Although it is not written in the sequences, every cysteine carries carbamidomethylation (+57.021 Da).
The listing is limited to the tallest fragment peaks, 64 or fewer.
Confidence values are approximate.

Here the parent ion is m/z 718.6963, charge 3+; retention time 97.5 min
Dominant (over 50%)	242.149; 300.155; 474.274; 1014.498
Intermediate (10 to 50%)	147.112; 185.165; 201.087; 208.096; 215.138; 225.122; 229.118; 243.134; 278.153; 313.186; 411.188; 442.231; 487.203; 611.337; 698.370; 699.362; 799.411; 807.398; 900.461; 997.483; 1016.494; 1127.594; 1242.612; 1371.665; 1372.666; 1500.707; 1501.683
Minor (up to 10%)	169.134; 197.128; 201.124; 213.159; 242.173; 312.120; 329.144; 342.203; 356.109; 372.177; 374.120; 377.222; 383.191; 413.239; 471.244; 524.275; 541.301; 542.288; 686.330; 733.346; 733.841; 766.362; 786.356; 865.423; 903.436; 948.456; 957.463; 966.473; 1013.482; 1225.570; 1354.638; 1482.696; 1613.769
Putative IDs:
1. LQAEVLEEDLNTTSHPVMK (confident)
PTMs: none; Chemical formula: C92H152N24O33S; Explained intensity: 84%; Bond coverage: 17 of 18; From protein: histidine kinase (B9G79_02235, A0A1Z3N4R2); Taxon: Bdellovibrio bacteriovorus; Neutral mass: 2153.067 Da
Ions assigned: 242.149 (b2); 474.274 (y4); 300.155 (int AEV); 1014.498 (y9); 201.087 (int AE); 900.461 (y8); 225.122 (b2-NH3); 799.411 (y7); 1500.707 (y13); 278.153 (y2); 1242.612 (y11); 698.370 (y6); 1372.666 (y12 isotope); 1371.665 (y12); 147.112 (y1); 1127.594 (y10); 611.337 (y5); 997.483 (y9-NH3); 313.186 (b3); 243.134 (int LE); 442.231 (b4); 229.118 (int EV); 185.165 (int VL-CO); 807.398 (y14++); 487.203 (int LEED); 215.138 (int LE-CO); 197.128 (int PV); 201.124 (int EV-CO); 686.330 (y12++); 377.222 (y3); 1613.769 (y14); 413.239 (int AEVL); 541.301 (b5); 372.177 (int LEE); 1354.638 (y12-NH3); 213.159 (int VL); 342.203 (int EVL); 356.109 (int EED-H2O); 948.456 (y17-NH3++); 524.275 (b5-NH3); 471.244 (int EVLE); 1225.570 (y11-NH3); 329.144 (int QAE); 374.120 (int EED); 1482.696 (y13-H2O); 169.134 (int PV-CO)

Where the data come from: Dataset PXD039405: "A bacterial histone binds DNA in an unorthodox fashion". Experimental condition: organism: Bdellovibrio bacteriovorus; material: cells; extract: whole cell extract; method: Q Exactive, HCD, 120 min gradient. Digest: trypsin. Ion dissociation was performed by HCD.